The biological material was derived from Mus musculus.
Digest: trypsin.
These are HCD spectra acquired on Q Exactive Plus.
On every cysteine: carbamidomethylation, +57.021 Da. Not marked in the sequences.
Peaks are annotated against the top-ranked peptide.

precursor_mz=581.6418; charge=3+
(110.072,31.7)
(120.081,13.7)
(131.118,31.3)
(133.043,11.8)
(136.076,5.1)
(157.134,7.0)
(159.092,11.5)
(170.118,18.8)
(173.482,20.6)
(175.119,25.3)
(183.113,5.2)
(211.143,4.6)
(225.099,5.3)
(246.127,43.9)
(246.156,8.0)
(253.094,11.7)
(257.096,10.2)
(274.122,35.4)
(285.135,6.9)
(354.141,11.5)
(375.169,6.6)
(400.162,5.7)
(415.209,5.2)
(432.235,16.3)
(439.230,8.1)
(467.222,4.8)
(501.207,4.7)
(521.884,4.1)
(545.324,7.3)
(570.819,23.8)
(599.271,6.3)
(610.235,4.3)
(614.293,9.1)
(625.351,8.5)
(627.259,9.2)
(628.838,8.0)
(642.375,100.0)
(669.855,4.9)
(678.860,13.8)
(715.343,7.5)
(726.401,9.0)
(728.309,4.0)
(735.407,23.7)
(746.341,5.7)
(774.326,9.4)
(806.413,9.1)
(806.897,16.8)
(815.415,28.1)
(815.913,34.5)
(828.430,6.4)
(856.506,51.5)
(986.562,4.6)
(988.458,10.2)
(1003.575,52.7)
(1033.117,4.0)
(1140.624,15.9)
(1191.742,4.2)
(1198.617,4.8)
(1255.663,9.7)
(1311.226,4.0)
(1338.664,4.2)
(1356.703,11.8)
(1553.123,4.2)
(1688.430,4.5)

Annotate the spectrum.
| m/z | ion |
|---|---|
| 175.119 | y1 +R |
| 246.156 | y2 +A |
| 432.235 | y3 +W |
| 545.324 | y4 +L |
| 642.375 | y5 +P |
| 856.506 | y6 +K[hydroxyisobutyryl] |
| 1003.575 | y7 +F |
| 1140.624 | y8 +H |
| 570.819 | y8²⁺ |
| 1255.663 | y9 +D |
| 1356.703 | y10 +T |
| 678.860 | y10²⁺ |
| 735.407 | y11²⁺ +L |
| 815.415 | y12²⁺ +C |
| 274.122 | b2 +IC |
| 415.209 | y3-NH3 |
| 625.351 | y5-NH3 |
| 669.855 | y10-H2O²⁺ |
| 726.401 | y11-H2O²⁺ |
| 806.413 | y12-H2O²⁺ |
| 806.897 | y12-NH3²⁺ |
| 246.127 | a2 |
| 211.143 | int(PL) |
| 225.099 | int(DH-CO) |
| 253.094 | int(DH) |
| 285.135 | int(HF) |
| 354.141 | int(TDH) |
| 375.169 | int(CLT) |
| 400.162 | int(DHF) |
| 501.207 | int(TDHF) |
| 614.293 | int(DHFK[hydroxyisobutyryl]) |
| 110.072 | imm(H) |
| 120.081 | imm(F) |
| 133.043 | imm(C(cam)) |
| 159.092 | imm(W) |
| 815.913 | y12²⁺+i |

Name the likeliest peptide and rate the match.
ICLTDHFK[hydroxyisobutyryl]PLWAR
Confidence in the match: high

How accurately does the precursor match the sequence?
Calculated m/z: 581.6397; error: +3.5 ppm.

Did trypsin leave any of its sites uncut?
There are none.

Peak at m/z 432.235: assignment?
The signal at m/z 432.235 is annotated y3: the last 3 residues (WAR), charge 1+.